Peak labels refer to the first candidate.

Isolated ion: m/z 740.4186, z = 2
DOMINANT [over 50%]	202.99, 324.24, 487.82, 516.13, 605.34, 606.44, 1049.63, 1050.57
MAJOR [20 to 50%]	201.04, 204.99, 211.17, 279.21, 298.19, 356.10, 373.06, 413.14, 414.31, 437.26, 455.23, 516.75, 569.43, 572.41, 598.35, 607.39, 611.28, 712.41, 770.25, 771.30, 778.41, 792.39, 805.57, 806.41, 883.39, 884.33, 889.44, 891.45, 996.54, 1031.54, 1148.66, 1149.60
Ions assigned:
202.99 y2
211.17 b2
324.24 b3
437.26 b4
792.39 b7
891.45 b8
1049.63 b10
1148.66 b11
1031.54 b10-18
1050.57 b10 13C
1149.60 b11 13C
Leading candidate: LPLLPEEVTGVEAL
Estimated probability: 98%
Molecular formula: C68H114N14O22
Calculated mass: 1478.8232 Da
Explained intensity: 33%
Bonds covered: 8 of 13
Cleavage: one end was not made by the enzyme

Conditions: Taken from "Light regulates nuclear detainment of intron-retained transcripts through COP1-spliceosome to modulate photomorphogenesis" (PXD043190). Derived from Arabidopsis thaliana. Sample details: genotype: DCS6 overexpression (YFP tag); treatment: immunoprecipitation bait DCS6 (YFP tag). Proteins were proteolysed with trypsin. Mass spectrometer Orbitrap Fusion, fragmentation HCD. Fragments were measured at unit resolution, so match them within 0.5 m/z.